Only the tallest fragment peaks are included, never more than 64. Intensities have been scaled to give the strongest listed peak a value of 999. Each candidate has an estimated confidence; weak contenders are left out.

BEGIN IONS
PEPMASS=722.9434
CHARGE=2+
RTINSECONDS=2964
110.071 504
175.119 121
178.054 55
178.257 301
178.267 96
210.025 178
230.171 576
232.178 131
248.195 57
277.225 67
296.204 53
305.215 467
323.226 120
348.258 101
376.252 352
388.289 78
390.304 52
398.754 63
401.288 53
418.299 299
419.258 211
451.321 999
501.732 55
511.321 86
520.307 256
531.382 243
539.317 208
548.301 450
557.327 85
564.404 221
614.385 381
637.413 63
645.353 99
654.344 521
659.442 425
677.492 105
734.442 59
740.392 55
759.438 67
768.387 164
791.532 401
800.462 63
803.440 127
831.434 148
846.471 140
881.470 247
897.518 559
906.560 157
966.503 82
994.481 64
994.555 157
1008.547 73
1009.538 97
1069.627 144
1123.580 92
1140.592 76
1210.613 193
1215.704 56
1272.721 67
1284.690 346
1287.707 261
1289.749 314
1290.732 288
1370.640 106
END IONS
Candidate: [TMTpro]-AYN[Deamidated]NLIK[TMTpro]
How sure: strong, 90%
Close rivals: none in contention
PTMs: a TMTpro tag on the N-terminus, deamidation on N3 and a TMTpro tag on K7 | Theoretical neutral mass: 1443.8583 Da | Share of listed intensity explained: 34% | Cleavages seen: 6 of 6 | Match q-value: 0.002 | Protein match: Carnitine O-acetyltransferase (Crat, P47934) | Protein positions: 262-268 | Measured neutral mass: 1443.872 Da | Order not shown by the fragments: none
Ions assigned: 305.215 [tag ion], 348.258 [a1], 376.252 [b1], 451.321 [y1], 511.321 [a2], 539.317 [b2], 564.404 [y2], 654.344 [b3], 677.492 [y3], 740.392 [a4], 768.387 [b4], 791.532 [y4], 881.470 [b5], 906.560 [y5], 994.555 [b6], 1069.627 [y6]

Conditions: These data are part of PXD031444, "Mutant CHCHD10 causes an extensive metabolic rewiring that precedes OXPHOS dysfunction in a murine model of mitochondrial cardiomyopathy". The sample analysed here came from Mus musculus. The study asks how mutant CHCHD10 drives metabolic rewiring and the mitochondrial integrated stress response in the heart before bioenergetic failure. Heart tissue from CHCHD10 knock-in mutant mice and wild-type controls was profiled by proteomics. Sample conditions: material: heart. Digestion: trypsin. Fragmentation by HCD; spectra measured on Orbitrap Fusion Lumos.